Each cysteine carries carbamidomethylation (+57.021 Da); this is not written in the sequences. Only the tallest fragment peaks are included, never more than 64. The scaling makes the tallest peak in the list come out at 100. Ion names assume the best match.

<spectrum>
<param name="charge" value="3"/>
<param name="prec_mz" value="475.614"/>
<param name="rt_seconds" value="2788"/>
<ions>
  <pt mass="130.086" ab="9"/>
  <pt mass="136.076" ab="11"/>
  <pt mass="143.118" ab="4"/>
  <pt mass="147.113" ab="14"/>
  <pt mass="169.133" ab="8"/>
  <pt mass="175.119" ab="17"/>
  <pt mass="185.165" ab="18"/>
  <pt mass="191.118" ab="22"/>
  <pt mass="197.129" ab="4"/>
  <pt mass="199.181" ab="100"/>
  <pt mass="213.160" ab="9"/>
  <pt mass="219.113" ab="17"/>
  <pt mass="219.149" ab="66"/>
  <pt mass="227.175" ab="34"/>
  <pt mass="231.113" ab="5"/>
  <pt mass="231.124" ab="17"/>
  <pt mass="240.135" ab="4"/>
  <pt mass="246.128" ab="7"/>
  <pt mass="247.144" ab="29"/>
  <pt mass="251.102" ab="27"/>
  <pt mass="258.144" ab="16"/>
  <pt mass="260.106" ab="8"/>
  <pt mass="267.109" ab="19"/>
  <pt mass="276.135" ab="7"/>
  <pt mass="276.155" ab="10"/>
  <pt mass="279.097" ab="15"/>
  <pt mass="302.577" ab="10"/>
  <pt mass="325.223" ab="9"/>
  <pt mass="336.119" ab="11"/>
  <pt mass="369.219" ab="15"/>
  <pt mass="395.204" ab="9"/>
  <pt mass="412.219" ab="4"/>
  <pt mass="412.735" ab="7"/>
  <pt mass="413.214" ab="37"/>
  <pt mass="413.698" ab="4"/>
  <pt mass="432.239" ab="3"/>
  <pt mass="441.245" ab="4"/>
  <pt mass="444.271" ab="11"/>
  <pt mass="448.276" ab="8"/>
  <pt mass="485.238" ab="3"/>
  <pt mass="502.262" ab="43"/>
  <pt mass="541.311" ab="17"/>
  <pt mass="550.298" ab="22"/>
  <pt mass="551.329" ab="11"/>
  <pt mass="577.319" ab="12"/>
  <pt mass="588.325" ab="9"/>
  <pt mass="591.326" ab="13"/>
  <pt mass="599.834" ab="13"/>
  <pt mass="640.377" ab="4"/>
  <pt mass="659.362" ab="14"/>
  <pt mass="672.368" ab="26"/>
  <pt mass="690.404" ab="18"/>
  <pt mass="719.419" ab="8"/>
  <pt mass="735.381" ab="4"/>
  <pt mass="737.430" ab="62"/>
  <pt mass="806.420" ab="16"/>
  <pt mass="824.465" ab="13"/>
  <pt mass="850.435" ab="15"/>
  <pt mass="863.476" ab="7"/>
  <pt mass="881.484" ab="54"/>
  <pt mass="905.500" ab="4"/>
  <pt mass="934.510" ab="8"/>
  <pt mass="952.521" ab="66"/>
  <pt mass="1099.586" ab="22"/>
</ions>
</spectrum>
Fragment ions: 147.113 = y1; 276.155 = y2; 413.214 = y3; 541.311 = y4; 640.377 = y5; 737.430 = y6; 369.219 = y6 2+; 824.465 = y7; 412.735 = y7 2+; 881.484 = y8; 441.245 = y8 2+; 952.521 = y9; 1099.586 = y10; 550.298 = y10 2+; 599.834 = y11 2+; 227.175 = b2; 130.086 = y1-NH3; 258.144 = y2-H2O; 395.204 = y3-H2O; 719.419 = y6-H2O; 863.476 = y8-H2O; 432.239 = y8-H2O 2+; 934.510 = y9-H2O; 199.181 = a2; 169.133 = int(PV-CO); 185.165 = int(IV-CO); 191.118 = int(FA-CO); 197.129 = int(PV); 213.160 = int(IV); 219.113 = int(FA); 219.149 = int(VF-CO); 247.144 = int(VF); 267.109 = int(HE); 276.135 = int(FAG); 325.223 = int(PVK); 591.326 = int(PVKHE)
ID: IIVFAGSPVKHEK
Est. probability: 99%
Chemical formula: C67H109N17O17
Monoisotopic mass: 1423.8187 Da
Explained intensity: 70%
Backbone bonds with an ion: 11 of 12
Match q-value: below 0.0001
Stretches of unproven order: none

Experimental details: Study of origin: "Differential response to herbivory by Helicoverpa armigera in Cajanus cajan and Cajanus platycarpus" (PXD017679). The specimen is from Cajanus cajan. Leaf proteomes of pod borer susceptible Cajanus cajan and resistant wild relative Cajanus platycarpus are compared after Helicoverpa armigera herbivory. The design likely includes control and herbivore-fed leaves at time points such as 96 h. Sample details: material: leaf. Proteins were proteolysed with trypsin. The spectra were recorded on Q Exactive HF.